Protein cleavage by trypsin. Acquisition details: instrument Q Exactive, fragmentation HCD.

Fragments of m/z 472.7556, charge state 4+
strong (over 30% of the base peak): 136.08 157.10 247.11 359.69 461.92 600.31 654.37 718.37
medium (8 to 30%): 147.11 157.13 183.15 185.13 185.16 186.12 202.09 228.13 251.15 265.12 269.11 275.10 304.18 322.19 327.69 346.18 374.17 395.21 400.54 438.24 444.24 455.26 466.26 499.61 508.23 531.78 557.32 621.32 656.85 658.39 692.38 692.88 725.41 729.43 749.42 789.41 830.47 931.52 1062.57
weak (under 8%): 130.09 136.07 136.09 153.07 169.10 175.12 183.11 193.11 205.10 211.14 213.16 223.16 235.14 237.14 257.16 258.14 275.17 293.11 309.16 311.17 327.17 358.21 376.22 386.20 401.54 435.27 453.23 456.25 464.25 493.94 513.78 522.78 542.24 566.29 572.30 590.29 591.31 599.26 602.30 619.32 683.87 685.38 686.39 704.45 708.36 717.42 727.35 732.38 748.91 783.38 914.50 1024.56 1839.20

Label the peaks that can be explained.
y1 +K 147.11
y2 +Q 275.17
y3 +T 376.22
y4^2 +P 237.14
y6 +GK 658.39
y7 +A 729.43
y8 +T 830.47
y9 +T 931.52
y9^2 466.26
y10 +M 1062.57
y10^2 531.78
y11^2 +H 600.31
y11^3 400.54
y12^2 +L 656.85
y12^3 438.24
y13^2 +A 692.38
y13^3 461.92
y14^2 +I 748.91
y14^3 499.61
b2 +EY 293.11
y1-17 130.09
y2-18 257.16
y2-17 258.14
y3-18 358.21
y4-18 455.26
y4-18^2 228.13
y9-17 914.50
y10-18^2 522.78
y11-18^2 591.31
b2-18 275.10
b3-18 374.17
a2 265.12
internal PTQ-18 309.16
internal ALH 322.19
internal PTQ 327.17
internal IALH 435.27
internal ALHM 453.23
Imm-Y 136.08
y13^2+i 692.88
y14^2+i 749.42

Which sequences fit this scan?
1. EYVIALHMTTAGKPTQK | 99%

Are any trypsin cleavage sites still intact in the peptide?
No missed cleavages.